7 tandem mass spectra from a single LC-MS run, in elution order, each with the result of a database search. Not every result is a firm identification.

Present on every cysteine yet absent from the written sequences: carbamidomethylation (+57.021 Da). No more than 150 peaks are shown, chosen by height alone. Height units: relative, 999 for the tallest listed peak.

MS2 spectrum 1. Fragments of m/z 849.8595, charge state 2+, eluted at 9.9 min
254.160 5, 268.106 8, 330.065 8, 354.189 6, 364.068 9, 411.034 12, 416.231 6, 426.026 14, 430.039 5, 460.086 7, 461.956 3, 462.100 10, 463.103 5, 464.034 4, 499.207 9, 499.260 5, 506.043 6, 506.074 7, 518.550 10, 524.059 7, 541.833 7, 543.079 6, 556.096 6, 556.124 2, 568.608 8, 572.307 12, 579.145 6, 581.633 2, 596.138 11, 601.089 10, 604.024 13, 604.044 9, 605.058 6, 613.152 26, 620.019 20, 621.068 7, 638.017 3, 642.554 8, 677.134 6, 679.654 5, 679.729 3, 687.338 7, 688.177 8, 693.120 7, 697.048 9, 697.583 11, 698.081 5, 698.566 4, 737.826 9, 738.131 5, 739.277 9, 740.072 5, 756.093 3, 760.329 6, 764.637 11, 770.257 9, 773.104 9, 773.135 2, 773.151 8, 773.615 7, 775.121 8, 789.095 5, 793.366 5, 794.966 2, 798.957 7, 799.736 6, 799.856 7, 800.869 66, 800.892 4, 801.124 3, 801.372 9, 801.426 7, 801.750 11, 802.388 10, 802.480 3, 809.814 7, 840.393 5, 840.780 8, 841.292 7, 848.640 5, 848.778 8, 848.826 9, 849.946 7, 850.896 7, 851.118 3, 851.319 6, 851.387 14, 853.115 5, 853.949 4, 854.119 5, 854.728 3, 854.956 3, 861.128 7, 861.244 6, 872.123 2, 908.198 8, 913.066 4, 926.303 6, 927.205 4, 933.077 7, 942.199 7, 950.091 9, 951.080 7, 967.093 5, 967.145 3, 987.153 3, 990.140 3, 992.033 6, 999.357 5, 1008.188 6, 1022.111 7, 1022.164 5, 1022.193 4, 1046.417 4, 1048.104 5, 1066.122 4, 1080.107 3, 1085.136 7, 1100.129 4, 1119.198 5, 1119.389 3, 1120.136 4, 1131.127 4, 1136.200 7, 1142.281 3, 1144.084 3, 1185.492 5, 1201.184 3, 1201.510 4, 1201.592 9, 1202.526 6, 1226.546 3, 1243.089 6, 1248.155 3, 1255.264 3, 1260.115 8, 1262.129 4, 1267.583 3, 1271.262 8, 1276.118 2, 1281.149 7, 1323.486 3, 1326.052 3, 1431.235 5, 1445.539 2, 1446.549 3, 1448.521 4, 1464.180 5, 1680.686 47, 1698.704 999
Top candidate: no peptide assigned

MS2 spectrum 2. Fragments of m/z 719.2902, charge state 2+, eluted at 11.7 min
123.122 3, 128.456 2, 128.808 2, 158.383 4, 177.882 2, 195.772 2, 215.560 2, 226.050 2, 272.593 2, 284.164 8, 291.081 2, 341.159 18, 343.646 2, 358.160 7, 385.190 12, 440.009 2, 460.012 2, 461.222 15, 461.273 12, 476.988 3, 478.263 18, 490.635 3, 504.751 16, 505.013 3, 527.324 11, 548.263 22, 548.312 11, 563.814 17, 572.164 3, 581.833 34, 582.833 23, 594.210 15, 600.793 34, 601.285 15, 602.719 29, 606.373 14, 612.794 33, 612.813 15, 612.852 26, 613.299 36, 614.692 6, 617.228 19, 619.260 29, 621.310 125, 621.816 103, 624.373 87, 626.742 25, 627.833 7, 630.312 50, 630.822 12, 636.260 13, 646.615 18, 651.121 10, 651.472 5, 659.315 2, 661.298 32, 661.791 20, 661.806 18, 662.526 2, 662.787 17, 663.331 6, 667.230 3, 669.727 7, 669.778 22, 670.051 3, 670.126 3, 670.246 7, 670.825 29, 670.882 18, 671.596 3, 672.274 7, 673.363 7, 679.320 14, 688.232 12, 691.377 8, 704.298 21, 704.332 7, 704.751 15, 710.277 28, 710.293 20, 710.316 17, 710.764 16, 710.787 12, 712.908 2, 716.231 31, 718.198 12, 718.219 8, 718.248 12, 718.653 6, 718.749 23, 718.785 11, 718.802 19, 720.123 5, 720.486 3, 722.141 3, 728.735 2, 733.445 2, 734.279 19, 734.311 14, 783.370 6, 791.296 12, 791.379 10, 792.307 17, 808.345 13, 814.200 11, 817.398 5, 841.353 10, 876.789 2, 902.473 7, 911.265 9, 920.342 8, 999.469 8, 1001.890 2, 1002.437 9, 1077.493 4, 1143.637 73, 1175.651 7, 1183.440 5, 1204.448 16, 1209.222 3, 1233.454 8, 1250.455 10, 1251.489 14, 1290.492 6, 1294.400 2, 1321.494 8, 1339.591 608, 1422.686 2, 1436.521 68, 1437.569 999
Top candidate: none found

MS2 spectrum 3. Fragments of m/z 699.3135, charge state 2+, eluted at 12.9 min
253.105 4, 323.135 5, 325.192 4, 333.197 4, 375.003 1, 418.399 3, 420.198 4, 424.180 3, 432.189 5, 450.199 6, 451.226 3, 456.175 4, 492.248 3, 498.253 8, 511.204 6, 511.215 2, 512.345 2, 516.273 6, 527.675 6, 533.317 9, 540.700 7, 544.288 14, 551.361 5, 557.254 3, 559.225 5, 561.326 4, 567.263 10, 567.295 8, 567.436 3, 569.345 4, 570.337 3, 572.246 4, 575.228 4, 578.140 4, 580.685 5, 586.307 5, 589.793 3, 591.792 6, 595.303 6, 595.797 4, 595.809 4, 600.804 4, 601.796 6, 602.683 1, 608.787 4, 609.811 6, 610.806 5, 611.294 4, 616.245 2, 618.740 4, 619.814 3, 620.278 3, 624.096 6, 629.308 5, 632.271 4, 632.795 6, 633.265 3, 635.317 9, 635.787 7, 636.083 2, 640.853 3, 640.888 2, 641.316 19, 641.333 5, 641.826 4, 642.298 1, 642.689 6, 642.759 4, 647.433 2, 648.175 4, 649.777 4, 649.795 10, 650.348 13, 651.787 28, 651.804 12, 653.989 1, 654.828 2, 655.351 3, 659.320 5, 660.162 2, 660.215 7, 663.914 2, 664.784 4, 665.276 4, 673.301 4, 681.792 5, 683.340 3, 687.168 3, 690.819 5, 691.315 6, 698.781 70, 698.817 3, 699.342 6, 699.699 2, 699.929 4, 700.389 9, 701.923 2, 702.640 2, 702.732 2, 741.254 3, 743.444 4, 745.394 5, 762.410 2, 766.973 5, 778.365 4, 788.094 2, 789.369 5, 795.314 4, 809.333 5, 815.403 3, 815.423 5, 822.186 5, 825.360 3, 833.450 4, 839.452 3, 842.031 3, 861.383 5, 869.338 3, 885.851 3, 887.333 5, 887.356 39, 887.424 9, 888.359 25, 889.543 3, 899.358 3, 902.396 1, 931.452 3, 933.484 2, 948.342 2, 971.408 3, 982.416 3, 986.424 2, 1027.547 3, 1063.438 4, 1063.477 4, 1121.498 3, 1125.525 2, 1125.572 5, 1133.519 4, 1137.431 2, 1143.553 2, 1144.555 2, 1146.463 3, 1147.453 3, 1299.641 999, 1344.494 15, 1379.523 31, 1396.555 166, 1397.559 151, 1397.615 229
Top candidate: no peptide assigned

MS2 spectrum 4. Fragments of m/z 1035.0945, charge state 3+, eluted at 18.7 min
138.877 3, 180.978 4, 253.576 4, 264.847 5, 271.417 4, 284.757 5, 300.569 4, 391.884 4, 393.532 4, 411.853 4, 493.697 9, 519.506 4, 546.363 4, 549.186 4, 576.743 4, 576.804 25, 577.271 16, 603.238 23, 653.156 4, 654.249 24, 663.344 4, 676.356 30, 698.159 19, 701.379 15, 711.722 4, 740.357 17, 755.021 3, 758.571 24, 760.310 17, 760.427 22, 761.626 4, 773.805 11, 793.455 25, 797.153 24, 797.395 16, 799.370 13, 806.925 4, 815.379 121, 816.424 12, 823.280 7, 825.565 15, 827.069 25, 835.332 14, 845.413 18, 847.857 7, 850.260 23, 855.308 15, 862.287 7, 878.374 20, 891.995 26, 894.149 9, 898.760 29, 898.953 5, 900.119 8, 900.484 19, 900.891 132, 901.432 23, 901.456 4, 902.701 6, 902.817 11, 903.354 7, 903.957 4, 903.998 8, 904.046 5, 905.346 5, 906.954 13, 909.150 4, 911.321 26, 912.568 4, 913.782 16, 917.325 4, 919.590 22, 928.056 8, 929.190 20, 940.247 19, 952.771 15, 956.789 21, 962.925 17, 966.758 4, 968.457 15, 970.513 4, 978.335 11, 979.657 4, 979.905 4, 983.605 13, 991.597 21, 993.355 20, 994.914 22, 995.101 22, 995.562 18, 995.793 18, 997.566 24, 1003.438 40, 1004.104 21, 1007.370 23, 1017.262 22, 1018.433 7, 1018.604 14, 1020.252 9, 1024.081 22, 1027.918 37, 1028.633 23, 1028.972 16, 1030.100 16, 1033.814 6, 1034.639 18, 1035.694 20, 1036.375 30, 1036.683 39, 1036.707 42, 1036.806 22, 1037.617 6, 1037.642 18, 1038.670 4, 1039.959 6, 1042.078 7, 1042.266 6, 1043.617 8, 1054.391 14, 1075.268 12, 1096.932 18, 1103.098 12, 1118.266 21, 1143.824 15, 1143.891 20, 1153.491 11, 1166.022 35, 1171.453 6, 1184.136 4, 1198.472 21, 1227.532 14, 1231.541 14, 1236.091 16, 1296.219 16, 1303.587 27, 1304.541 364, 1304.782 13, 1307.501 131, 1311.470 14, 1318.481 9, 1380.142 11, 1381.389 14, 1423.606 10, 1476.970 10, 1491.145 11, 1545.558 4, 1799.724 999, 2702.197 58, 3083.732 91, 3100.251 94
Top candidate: no peptide assigned

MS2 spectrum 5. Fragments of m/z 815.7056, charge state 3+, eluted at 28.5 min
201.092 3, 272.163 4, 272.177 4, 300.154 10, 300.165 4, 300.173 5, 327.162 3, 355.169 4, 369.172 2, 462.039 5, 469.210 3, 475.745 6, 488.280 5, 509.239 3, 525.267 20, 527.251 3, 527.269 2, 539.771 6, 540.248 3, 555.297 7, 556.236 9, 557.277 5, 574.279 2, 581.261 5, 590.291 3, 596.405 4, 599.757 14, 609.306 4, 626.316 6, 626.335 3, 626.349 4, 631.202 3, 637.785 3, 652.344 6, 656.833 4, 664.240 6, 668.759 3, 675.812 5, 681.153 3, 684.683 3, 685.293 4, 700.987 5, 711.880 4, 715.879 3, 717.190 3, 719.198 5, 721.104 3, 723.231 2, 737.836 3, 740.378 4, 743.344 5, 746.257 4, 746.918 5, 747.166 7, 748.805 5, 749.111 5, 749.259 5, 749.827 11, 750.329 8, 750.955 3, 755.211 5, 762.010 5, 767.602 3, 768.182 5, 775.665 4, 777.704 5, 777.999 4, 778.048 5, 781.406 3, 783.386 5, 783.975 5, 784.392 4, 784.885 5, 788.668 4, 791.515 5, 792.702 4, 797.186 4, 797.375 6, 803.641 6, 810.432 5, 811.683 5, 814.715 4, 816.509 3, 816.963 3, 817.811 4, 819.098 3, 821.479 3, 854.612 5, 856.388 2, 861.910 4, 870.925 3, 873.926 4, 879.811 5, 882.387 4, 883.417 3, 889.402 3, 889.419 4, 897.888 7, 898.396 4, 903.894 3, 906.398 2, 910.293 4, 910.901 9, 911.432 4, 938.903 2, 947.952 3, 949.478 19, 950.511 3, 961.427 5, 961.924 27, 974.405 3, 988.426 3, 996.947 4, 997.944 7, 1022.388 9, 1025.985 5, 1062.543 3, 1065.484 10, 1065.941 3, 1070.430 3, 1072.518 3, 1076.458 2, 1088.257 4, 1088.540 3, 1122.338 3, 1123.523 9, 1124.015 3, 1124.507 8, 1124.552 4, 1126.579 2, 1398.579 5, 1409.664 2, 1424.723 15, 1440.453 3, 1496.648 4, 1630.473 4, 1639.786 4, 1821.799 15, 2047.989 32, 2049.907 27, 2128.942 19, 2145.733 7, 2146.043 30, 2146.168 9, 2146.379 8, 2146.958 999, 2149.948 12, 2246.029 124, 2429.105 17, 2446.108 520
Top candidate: unassigned

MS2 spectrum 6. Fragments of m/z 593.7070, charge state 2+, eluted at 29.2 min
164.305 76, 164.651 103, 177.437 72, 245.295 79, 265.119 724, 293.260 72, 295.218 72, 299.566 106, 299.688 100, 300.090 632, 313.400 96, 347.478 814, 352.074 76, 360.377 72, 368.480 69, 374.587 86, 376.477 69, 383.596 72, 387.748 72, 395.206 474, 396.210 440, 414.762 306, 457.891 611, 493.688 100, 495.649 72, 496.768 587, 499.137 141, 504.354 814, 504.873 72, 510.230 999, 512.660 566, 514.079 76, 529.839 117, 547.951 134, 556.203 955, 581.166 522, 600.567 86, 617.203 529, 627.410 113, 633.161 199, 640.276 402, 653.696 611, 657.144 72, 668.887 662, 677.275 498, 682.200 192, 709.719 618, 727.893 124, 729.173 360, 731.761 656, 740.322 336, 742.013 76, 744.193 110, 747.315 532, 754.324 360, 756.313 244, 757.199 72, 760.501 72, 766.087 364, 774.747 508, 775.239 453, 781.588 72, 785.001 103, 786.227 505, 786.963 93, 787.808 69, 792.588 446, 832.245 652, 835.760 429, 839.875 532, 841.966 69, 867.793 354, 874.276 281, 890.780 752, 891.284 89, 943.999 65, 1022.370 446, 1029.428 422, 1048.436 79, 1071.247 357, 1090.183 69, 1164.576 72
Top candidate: none found

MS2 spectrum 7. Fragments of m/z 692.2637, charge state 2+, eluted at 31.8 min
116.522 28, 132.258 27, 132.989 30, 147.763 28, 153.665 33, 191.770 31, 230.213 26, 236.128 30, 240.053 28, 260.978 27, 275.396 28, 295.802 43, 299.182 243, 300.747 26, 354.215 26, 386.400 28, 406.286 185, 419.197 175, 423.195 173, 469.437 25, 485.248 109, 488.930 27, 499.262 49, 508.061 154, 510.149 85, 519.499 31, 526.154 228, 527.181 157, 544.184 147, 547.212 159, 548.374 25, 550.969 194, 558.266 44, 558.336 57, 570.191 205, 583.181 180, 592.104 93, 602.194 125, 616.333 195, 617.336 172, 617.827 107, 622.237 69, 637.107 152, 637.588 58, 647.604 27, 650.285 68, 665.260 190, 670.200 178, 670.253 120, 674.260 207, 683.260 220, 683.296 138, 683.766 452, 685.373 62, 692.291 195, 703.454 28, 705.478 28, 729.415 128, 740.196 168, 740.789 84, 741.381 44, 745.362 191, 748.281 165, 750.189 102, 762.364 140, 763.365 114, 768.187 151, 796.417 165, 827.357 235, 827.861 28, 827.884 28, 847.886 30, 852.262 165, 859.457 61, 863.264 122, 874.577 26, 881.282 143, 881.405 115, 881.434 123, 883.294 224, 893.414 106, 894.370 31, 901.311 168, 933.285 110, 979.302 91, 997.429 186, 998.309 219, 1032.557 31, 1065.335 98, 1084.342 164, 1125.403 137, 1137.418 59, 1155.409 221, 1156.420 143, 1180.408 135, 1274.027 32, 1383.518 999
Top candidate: unassigned

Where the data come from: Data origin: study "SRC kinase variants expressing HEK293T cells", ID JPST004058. The sample was obtained from Homo sapiens. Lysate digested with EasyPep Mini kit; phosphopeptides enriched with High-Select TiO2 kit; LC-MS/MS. Sample details: strain: HEK293T; material: cell lysate; extract: TiO2 phosphopeptide enrichment. Peptides were generated by digestion with trypsin.